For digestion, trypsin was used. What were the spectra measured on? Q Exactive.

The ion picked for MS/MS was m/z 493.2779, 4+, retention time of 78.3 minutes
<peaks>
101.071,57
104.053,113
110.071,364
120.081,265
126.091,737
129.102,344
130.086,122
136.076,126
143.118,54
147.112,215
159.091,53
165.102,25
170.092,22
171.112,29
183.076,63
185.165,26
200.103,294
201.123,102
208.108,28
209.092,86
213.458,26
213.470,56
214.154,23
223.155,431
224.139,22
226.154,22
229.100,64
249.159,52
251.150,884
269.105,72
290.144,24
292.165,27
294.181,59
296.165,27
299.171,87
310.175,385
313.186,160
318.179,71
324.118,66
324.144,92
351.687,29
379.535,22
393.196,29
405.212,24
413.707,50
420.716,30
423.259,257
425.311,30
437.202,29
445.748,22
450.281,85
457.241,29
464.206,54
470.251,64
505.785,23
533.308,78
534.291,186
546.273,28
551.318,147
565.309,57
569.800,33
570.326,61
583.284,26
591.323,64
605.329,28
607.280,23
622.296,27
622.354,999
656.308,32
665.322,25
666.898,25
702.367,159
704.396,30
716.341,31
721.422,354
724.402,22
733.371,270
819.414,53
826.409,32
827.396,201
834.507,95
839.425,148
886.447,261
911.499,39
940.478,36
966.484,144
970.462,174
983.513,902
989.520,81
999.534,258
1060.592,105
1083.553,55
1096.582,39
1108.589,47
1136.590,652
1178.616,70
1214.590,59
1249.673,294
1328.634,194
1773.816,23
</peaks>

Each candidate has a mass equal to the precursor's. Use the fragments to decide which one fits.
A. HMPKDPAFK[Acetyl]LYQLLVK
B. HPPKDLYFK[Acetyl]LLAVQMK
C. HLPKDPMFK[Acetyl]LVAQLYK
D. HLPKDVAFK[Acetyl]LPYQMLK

Result: C, HLPKDPMFK[Acetyl]LVAQLYK. Counting the matched b and y ions gives 2 for A, 1 for B, 15 for C and 5 for D.

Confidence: confident
What each peak is: y5 = 622.354; b2 = 251.150; imm(K(ac)-NH3) = 126.091; b9 = 1136.590; a2 = 223.155; y2 = 310.175; imm(H) = 110.071; y6 = 721.422; y1-H2O = 129.102; internal AQ = 200.103; b10 = 1249.673; imm(F) = 120.081; y3 = 423.259; y1 = 147.112; y4-NH3 = 534.291; internal AQL = 313.186; y4 = 551.318; b8 = 966.484; imm(Y) = 136.076; y1-NH3 = 130.086; imm(M) = 104.053; y7 = 834.507; internal VAQ = 299.171; y4-H2O = 533.308; internal FK[Acetyl] = 318.179; internal PM = 229.100; b5 = 591.323; imm(Q) = 101.071; imm(K(ac)) = 143.118; b7 = 819.414; a9 = 1108.589; internal PKDPMF = 716.341; y6-NH3 = 704.396; internal VA = 171.112; internal PMFK[Acetyl] = 546.273; y5-NH3 = 605.329; b5++ = 296.165; y2-H2O = 292.165; internal QLY = 405.212; internal PK = 226.154; b9+++ = 379.535